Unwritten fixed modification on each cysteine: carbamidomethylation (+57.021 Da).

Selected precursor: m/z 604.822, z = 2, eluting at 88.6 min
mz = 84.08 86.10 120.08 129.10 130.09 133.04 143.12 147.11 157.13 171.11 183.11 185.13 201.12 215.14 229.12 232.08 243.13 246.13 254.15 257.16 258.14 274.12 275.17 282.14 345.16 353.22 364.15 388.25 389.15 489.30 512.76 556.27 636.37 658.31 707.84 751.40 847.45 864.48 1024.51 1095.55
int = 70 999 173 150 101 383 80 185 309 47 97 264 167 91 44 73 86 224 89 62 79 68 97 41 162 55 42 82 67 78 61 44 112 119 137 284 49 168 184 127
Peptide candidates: {"IACLDFTLQK": "confident, 99%"}
Elemental formula: C54H89N13O16S
Matched intensity: 86%
Protein: T-complex protein 1 subunit alpha (NEMVEDRAFT_v1g109595, A7S924)
Protein positions: 184-193
Protein's organism: Nematostella vectensis
Residues whose order the peaks leave open: none
Fragment annotation:
  147.11 y1+
  275.17 y2+
  388.25 y3+
  489.30 y4+
  636.37 y5+
  751.40 y6+
  864.48 y7+
  1024.51 y8+
  512.76 y8++
  1095.55 y9+
  185.13 b2+
  345.16 b3+
  129.10 y1-H2O+
  130.09 y1-NH3+
  257.16 y2-H2O+
  258.14 y2-NH3+
  847.45 y7-NH3+
  157.13 a2+
  201.12 internal LD-CO
  215.14 internal TL
  229.12 internal LD
  232.08 internal AC
  246.13 internal CL-CO
  274.12 internal CL
  364.15 internal DFT
  389.15 internal CLD
  84.08 Imm-K-NH3
  86.10 Imm-L/I
  120.08 Imm-F
  133.04 Imm-C(cam)

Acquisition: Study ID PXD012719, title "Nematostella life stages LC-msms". The sample is from Nematostella vectensis. The study compares proteomes, especially toxin abundances, across life stages of the sea anemone Nematostella vectensis. Unfertilized eggs (4 replicates) were re-run separately from other stages to avoid carry-over of abundant adult toxins, and one adult female sample was re-run for comparability with the earlier dataset. Digestion protease: trypsin. The spectra come from Q Exactive, and fragmentation was by HCD.